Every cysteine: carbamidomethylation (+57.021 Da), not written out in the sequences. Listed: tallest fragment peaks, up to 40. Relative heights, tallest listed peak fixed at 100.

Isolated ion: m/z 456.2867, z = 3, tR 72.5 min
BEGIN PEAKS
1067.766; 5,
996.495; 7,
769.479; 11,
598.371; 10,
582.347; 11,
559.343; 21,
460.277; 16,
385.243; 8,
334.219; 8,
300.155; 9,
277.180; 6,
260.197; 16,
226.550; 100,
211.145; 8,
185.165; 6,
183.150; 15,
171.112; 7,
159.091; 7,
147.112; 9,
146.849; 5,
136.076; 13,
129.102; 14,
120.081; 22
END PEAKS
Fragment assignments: 129.102 is y1-H2O; 147.112 is y1; 159.091 is immonium W; 260.197 is y2; 300.155 is VAE internal; 385.243 is y7++; 460.277 is y4; 559.343 is y5; 598.371 is b5; 769.479 is y7
First choice: WKAVIPIVAELK (confidence 90%)
Mods: none
Chemical formula: C67H111N15O15
Share of listed intensity explained: 36%
Backbone bonds with an ion: 5 of 11
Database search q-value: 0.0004
From protein: Acyl-CoA dehydrogenase NM domain-like protein (FOMPIDRAFT_1022729, S8FX83)
Protein positions: 60-71
Measured neutral mass: 1365.838 Da

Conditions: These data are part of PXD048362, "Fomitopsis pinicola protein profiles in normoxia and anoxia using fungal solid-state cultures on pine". The material is from Fomitopsis pinicola. Digestion of the proteins employed trypsin. The peptides were measured on Orbitrap Exploris 480.